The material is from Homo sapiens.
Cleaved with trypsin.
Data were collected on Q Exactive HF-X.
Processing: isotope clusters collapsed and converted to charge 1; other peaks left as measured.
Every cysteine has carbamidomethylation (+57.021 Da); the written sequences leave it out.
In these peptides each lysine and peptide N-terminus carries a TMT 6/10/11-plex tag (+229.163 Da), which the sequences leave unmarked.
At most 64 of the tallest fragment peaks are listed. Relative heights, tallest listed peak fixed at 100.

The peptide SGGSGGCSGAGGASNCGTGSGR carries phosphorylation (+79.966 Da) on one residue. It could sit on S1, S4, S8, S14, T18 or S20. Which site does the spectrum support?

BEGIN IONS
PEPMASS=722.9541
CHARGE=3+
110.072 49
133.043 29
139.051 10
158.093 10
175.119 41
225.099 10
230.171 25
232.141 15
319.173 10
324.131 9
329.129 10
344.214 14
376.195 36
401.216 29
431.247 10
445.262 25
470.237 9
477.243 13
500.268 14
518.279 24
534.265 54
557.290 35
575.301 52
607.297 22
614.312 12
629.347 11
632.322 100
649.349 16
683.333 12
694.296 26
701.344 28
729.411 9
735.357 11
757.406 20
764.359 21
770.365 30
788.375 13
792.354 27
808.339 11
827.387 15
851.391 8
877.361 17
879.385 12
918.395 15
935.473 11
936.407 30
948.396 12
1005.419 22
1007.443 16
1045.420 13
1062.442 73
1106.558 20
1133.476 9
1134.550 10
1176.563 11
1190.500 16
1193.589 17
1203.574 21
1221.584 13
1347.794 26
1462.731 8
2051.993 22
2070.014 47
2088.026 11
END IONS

Placement on S14 fits y(5) at 477.243, y(6) at 534.265 and y(7) at 694.296; placement on T18 does not. Putting the modification on S14 matches b(8) at 879.385, b(9) at 936.407 and b(10) at 1007.443; putting it on S8 does not. The observation of y(4) at 376.195, y(6) at 534.265 and y(7) at 694.296 is consistent with S14 and inconsistent with S20. The site is S14, and the peptide is written SGGSGGCSGAGGAS(+79.97)NCGTGSGR.

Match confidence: very strong
Peak identities:
133.043: C(cam) immonium
158.093: y(1)-NH3
175.119: y(1)
230.171: whole tag
232.141: y(2)
319.173: y(3)
376.195: y(4)
431.247: b(3)
477.243: y(5)
500.268: b(4)-H2O
518.279: b(4)
534.265: y(6)
557.290: b(5)-H2O
575.301: b(5)
614.312: b(6)-H2O
632.322: b(6)
694.296: y(7)
764.359: a(7)
792.354: b(7)
808.339: y(8)
851.391: a(8)
877.361: y(9)-H3PO4
879.385: b(8)
918.395: b(9)-H2O
936.407: b(9)
948.396: y(10)-H3PO4
1005.419: y(11)-H3PO4
1007.443: b(10)
1062.442: y(12)-H3PO4
1133.476: y(13)-H3PO4
1190.500: y(14)-H3PO4